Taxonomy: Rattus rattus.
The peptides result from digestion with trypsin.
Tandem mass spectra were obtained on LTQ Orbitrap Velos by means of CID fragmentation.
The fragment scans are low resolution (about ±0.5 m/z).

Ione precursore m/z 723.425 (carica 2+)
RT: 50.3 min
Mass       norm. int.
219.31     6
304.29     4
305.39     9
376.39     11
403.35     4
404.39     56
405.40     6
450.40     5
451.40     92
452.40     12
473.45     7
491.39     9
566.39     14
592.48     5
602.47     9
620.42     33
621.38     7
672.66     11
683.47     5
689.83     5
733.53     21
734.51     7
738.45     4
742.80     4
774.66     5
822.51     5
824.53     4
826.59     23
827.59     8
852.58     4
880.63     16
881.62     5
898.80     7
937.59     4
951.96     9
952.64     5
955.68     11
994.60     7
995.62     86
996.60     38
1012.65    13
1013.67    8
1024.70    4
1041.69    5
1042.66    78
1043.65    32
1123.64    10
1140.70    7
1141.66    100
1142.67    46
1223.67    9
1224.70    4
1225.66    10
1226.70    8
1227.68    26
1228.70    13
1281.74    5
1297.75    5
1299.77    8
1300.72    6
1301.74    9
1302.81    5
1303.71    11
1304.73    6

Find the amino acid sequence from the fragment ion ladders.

The precursor sits at m/z 723.425 with charge 2+, so the neutral mass is 1444.835 Da.

y ions in order from the C-terminus, measured from water plus a proton (19.018):
y1 451.40: +432.38 = K(+304.21)
y2 566.39: +114.99 = D
y4 826.59: +260.20 = possibly E + M, or F + L/I, or L/I + M(+15.99), or P + Y
y5 955.68: +129.09 = E
y6 1042.66: +86.98 = S
The gap from the last y ion to the whole peptide (MH+) is 403.18, which corresponds to V with the terminal +304.21

Take a proton (1.007) as the start and read the b series from the N-terminus:
b1 404.39: +403.38 = V with the terminal +304.21
b2 491.39: +87.00 = S
b3 620.42: +129.03 = E
b4 733.53: +113.11 = L/I
b5 880.63: +147.10 = F
b6 995.62: +114.99 = D
The gap from the last b ion to the whole peptide (MH+, less water) is 432.21, which corresponds to K(+304.21)

Peptide: [iTRAQ8plex]-VSELFDK[iTRAQ8plex] | calculated mass: 1444.839 Da. The steps do not tell L from I, so the letters chosen there are not shown by the ladders.

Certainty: 0.99
Ions assigned:
376.39 a1
404.39 b1
405.40 b1 iso1
451.40 y1
452.40 y1 iso1
473.45 b2-H2O
491.39 b2
566.39 y2
592.48 a3
602.47 b3-H2O
620.42 b3
621.38 b3 iso1
733.53 b4
734.51 b4 iso1
826.59 y4
827.59 y4 iso1
852.58 a5
880.63 b5
881.62 b5 iso1
937.59 y5-H2O
955.68 y5
995.62 b6
996.60 b6 iso1
1024.70 y6-H2O
1042.66 y6
1043.65 y6 iso1